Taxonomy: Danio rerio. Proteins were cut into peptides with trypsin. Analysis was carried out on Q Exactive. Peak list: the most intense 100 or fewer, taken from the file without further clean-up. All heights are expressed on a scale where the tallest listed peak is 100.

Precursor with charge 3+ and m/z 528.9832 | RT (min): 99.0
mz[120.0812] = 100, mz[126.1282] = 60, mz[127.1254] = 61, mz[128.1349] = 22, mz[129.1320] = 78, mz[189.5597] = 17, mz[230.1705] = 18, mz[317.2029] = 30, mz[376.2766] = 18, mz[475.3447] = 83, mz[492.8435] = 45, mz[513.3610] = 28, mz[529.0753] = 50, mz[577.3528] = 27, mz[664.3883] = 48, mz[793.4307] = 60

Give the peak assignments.
imm. F = 120.0812; y2 = 475.3447; reporter ion = 129.1320; reporter ion = 127.1254; reporter ion = 126.1282; b5 = 793.4307; b4 = 664.3883; b1 = 317.2029; b3 = 577.3528; reporter ion = 128.1349; intact tag = 230.1705; y1 = 376.2766

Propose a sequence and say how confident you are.
1) (tmt)-SLFSEFGIVK(tmt) 99%

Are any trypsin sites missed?
None were missed.